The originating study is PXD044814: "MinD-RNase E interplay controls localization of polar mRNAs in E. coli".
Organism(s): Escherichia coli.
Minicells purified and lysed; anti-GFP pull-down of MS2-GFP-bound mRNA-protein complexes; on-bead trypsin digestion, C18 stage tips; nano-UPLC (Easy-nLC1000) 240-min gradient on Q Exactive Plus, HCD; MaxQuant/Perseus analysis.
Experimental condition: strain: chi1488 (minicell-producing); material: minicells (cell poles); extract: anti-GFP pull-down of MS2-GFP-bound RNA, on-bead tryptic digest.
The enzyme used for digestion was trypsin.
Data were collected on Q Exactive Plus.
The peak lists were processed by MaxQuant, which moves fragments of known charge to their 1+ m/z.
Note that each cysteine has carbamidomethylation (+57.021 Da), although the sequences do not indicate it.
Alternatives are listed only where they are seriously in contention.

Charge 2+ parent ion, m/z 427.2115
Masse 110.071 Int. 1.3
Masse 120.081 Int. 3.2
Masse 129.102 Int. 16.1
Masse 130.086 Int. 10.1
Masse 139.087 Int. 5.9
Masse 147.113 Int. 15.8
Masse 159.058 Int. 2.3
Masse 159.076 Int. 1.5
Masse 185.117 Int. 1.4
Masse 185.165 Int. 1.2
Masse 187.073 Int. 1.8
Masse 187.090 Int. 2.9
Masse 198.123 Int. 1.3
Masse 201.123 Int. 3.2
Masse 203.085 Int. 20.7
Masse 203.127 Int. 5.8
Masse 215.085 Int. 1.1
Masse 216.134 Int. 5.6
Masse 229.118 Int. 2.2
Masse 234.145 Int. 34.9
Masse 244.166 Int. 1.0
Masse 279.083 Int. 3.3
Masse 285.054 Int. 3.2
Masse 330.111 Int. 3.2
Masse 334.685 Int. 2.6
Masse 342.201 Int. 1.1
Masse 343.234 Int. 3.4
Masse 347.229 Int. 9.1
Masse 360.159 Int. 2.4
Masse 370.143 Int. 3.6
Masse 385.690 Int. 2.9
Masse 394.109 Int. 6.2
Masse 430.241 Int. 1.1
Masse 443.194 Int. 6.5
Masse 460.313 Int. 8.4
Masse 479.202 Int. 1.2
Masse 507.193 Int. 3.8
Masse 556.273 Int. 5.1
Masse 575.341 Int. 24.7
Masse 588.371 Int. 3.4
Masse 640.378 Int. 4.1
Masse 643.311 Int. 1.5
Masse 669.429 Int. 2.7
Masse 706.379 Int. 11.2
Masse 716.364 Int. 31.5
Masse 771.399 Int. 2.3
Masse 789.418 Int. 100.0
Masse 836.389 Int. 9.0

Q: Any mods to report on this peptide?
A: Yes. What should be reported: oxidation on M1.

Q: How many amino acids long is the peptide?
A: 7 amino acid residues.

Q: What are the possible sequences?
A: M(+15.99)MDLISK - 95%

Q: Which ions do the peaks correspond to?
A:
- 129.102: y1-18
- 130.086: y1-17
- 147.113: y1
- 215.085: b2-64
- 216.134: y2-18
- 234.145: y2
- 279.083: b2
- 330.111: b3-64
- 342.201: int DLI
- 347.229: y3
- 360.159: int MDL
- 394.109: b3
- 443.194: b4-64
- 460.313: y4
- 479.202: a4
- 507.193: b4
- 575.341: y5
- 643.311: b6-64
- 706.379: y6